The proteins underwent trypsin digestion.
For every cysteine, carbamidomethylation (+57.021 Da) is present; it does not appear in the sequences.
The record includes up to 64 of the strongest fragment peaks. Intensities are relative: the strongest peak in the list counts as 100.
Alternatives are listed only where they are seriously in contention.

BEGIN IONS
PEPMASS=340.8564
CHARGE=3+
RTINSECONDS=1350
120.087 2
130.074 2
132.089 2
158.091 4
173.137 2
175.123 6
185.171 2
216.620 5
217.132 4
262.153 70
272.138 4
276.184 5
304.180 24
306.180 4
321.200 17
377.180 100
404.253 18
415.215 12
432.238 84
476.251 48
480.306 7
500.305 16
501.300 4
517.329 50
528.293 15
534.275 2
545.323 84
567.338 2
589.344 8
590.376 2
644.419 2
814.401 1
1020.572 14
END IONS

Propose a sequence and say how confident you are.
RFQLVDSR
Match confidence: confident, 99%

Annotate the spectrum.
158.091 (y1-NH3) | 175.123 (y1) | 216.620 (b3++) | 262.153 (y2) | 276.184 (a2) | 304.180 (b2) | 377.180 (y3) | 415.215 (b3-NH3) | 432.238 (b3) | 476.251 (y4) | 517.329 (a4) | 528.293 (b4-NH3) | 545.323 (b4)

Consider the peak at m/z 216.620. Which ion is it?
The peak at m/z 216.620 comes from b3++, that is, the first 3 residues (RFQ), charge 2+.